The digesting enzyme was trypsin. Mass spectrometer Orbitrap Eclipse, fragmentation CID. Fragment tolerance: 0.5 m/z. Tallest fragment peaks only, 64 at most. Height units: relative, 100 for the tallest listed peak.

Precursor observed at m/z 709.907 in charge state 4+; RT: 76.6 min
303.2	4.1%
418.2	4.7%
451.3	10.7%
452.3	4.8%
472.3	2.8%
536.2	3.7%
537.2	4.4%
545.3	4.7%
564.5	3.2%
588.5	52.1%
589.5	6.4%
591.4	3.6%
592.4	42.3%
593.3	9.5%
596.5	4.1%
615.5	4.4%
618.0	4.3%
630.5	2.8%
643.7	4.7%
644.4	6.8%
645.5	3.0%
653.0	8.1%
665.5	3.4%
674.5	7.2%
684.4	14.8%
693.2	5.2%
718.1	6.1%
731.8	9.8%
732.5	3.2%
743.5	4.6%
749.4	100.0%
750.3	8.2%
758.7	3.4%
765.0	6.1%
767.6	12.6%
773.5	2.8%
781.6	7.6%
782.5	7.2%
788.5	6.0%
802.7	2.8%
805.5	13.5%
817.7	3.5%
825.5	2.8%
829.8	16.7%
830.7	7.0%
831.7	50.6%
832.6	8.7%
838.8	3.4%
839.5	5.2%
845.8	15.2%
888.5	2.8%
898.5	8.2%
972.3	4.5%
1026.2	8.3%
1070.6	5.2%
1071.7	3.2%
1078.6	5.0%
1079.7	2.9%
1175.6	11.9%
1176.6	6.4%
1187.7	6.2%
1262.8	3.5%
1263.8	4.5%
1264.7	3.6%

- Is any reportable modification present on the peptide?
  Yes, the peptide carries a TMTpro tag on the N-terminus.

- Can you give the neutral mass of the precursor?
  Neutral mass: 2835.599 Da; formula: (m/z − 1.00728) × 4.

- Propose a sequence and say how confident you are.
  (+304.21)-ATDLRPIYISVQPPSLHVLEQR
Match confidence: 0.99

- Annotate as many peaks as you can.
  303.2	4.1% y(2)
418.2	4.7% ?
451.3	10.7% ?
452.3	4.8% ?
472.3	2.8% ?
536.2	3.7% ?
537.2	4.4% ?
545.3	4.7% y(4)
564.5	3.2% ?
588.5	52.1% y(10)^2
589.5	6.4% ?
591.4	3.6% ?
592.4	42.3% b(3)
593.3	9.5% b(3) isotope
596.5	4.1% ?
615.5	4.4% ?
618.0	4.3% ?
630.5	2.8% ?
643.7	4.7% ?
644.4	6.8% y(5)
645.5	3.0% y(5) isotope
653.0	8.1% ?
665.5	3.4% ?
674.5	7.2% ?
684.4	14.8% ?
693.2	5.2% ?
718.1	6.1% ?
731.8	9.8% b(17)^3
732.5	3.2% ?
743.5	4.6% ?
749.4	100.0% y(19)^3
750.3	8.2% ?
758.7	3.4% ?
765.0	6.1% ?
767.6	12.6% b(11)^2
773.5	2.8% ?
781.6	7.6% ?
782.5	7.2% ?
788.5	6.0% ?
802.7	2.8% ?
805.5	13.5% ?
817.7	3.5% ?
825.5	2.8% ?
829.8	16.7% ?
830.7	7.0% ?
831.7	50.6% b(12)^2
832.6	8.7% ?
838.8	3.4% ?
839.5	5.2% ?
845.8	15.2% b(20)^3
888.5	2.8% ?
898.5	8.2% ?
972.3	4.5% ?
1026.2	8.3% ?
1070.6	5.2% ?
1071.7	3.2% ?
1078.6	5.0% y(9)
1079.7	2.9% y(9) isotope
1175.6	11.9% y(10)
1176.6	6.4% y(10) isotope
1187.7	6.2% ?
1262.8	3.5% ?
1263.8	4.5% ?
1264.7	3.6% ?

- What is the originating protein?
  Guanylate kinase (GUK1, Q16774), residues 112 to 133.